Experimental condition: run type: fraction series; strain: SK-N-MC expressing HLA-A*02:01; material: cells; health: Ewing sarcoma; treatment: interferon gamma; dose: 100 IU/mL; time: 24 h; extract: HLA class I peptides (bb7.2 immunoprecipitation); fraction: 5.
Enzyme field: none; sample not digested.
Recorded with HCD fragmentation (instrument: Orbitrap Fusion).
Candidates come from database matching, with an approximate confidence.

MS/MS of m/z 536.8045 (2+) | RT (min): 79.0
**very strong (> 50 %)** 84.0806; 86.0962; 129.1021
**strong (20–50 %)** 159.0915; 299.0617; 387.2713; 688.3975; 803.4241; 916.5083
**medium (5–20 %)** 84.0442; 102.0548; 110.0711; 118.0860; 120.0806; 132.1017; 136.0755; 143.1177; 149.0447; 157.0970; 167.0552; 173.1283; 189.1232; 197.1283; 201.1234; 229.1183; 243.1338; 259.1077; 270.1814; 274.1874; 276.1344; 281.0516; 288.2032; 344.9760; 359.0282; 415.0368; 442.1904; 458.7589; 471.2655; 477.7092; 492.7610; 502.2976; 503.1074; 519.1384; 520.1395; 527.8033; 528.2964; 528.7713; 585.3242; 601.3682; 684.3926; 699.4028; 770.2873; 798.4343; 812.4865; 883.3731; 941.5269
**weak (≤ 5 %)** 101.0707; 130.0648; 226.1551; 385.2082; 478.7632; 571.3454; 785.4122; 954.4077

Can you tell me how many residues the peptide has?
A total of 10 residues.

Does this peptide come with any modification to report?
No reportable modification.

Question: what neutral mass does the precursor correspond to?
First m/z − 1.00728, then × 2: 1071.594 Da.

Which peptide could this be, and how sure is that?
GVLDSVDVRL (99%)

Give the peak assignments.
Imm-L/I (86.10), a(2) (129.10), y(7) (803.42), y(6) (688.40), y(3) (387.27), y(8) (916.51), y(1) (132.10), y(8)^2 (458.76), b(2) (157.10), y(4) (502.30), internal LD (229.12), parent-H2O^2 (527.80), internal LD-CO (201.12), y(5) (601.37), b(3) (270.18), y(2) (288.20), b(4) (385.21)

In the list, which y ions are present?
y1, y2, y3, y4, y5, y6, y7 and y8.